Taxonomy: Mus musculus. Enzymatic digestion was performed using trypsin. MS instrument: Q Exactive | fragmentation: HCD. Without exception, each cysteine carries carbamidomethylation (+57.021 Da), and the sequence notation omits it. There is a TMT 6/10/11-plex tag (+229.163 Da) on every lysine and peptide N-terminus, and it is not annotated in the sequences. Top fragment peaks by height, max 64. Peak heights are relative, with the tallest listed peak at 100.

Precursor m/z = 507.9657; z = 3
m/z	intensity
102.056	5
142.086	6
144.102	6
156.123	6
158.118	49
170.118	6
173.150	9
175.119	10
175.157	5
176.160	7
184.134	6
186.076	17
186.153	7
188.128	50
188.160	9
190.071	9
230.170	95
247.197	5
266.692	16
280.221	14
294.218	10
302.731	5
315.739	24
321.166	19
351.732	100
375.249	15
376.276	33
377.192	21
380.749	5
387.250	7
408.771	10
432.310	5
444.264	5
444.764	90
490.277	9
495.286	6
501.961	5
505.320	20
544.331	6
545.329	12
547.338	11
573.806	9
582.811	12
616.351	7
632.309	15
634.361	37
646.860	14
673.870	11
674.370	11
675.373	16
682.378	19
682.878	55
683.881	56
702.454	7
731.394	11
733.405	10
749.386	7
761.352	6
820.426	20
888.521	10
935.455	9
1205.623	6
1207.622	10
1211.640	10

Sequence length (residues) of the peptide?
It contains 7 residues.

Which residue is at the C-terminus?
Lysine, i.e. K.

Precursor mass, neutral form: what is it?
1520.875 Da. Working: subtract the proton mass 1.00728 from the m/z, then multiply by 3.

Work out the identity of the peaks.
y1 at 376.276; y2 at 505.320; y3 at 634.361; y4 at 749.386; y5 at 820.426; y6 at 935.455; b1^2+ at 294.218; b2 at 702.454; b2^2+ at 351.732; b3^2+ at 387.250; b4 at 888.521; b4^2+ at 444.764; b6^2+ at 573.806; y3-18 at 616.351; precursor-18^3+ at 501.961; imm. E at 102.056; whole tag at 230.170

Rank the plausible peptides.
- KDADEEK, 0.99

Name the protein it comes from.
CAP-Gly domain-containing linker protein 1 (Clip1, Q922J3), residues 1175 to 1181.

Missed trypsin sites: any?
n = 1; after K1.

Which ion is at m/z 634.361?
Peak m/z 634.361 -> y3: the last 3 residues (EEK), charge 1+.